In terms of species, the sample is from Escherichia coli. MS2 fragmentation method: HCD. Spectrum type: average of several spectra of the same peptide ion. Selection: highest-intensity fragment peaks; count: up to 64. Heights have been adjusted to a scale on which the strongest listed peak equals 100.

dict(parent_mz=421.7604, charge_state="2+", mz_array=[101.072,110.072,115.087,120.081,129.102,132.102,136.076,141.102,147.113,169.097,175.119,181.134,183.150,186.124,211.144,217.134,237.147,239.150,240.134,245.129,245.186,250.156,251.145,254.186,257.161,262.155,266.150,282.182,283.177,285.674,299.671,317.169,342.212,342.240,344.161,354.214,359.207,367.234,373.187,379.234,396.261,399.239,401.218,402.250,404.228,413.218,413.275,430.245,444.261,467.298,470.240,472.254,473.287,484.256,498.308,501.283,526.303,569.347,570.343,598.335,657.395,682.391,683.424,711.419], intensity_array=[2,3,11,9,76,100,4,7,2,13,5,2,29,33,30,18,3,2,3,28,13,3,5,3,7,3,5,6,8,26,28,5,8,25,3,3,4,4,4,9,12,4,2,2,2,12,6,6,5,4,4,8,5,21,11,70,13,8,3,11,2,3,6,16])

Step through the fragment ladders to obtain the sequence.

In neutral form, the 2+ precursor at m/z 421.7604 has a mass of 841.506 Da.

y ions, from the C-terminus, starting at water plus a proton (19.018):
y1 132.102: +113.084 = L/I
y2 245.186: +113.084 = L/I
y3 342.240: +97.054 = P
y4 413.275: +71.035 = A
y6 657.395: +244.120 = possibly F + P, or L/I + M
Last y ion to whole peptide (MH+): 185.12 = possibly G + K

b fragments, read from the N-terminus, starting with one proton (1.007):
b2 186.124: +185.117 = possibly G + K
b3 283.177: +97.053 = P
b4 430.245: +147.068 = F
b5 501.283: +71.038 = A
b6 598.335: +97.052 = P
b7 711.419: +113.084 = L/I
What is left from the last b ion to MH+ less water: 113.08 = L/I

Combined: [185.117 Da]PFAPLL. These steps give only the mass of each gap. L stands for leucine or isoleucine, which have the same mass.

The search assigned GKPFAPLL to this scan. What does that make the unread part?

185.117 Da is GK, whose residues add up to 185.116.
The whole peptide comes to 841.506 Da, against 841.506 measured.

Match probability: 0.99
Ion assignments: 132.102 -> y1 | 245.186 -> y2 | 342.240 -> y3 | 413.275 -> y4 | 657.395 -> y6 | 186.124 -> b2 | 283.177 -> b3 | 430.245 -> b4 | 501.283 -> b5 | 251.145 -> b5^2 | 598.335 -> b6 | 299.671 -> b6^2 | 711.419 -> b7 | 169.097 -> b2-NH3 | 266.150 -> b3-NH3 | 413.218 -> b4-NH3 | 484.256 -> b5-NH3 | 402.250 -> a4 | 473.287 -> a5 | 570.343 -> a6 | 683.424 -> a7 | 183.150 -> int. PL-CO | 211.144 -> int. PL | 217.134 -> int. PF-CO | 245.129 -> int. PF | 282.182 -> int. APL | 444.261 -> int. KPFA | 526.303 -> int. PFAPL | 120.081 -> immonium F